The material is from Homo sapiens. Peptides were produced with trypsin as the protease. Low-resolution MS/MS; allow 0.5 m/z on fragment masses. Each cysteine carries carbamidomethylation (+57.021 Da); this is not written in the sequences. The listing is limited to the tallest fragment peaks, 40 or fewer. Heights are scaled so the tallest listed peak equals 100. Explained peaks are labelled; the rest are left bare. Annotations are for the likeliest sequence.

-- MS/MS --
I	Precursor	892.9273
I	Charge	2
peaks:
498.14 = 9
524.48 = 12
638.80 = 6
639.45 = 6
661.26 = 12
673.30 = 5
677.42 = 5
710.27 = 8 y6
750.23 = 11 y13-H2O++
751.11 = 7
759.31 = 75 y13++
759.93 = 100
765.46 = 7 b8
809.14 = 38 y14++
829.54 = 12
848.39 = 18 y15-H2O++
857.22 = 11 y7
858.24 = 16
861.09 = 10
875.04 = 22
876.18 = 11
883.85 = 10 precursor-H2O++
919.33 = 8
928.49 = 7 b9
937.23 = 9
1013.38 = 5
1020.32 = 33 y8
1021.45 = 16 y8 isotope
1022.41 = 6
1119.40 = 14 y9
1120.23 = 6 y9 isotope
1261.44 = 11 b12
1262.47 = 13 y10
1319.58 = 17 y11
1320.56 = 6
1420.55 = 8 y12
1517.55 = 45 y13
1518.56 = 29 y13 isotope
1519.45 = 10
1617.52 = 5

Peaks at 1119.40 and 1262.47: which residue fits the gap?
The two peaks differ by 143.07; this matches glutamate (E) with methylation, residue mass 143.06.

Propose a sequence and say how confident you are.
APVPTGE[+14.0157]VYFADSFDR (confidence 0.90)

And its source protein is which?
Calnexin (CANX, P27824), residues 62 to 77.

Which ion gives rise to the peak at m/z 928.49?
That peak, m/z 928.49, is b9: the first 9 residues (APVPTGEVY), charge 1+.

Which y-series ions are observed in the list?
y6, y7, y8, y9, y10, y11, y12, y13 and y14.

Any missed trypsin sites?
Missed sites: 0.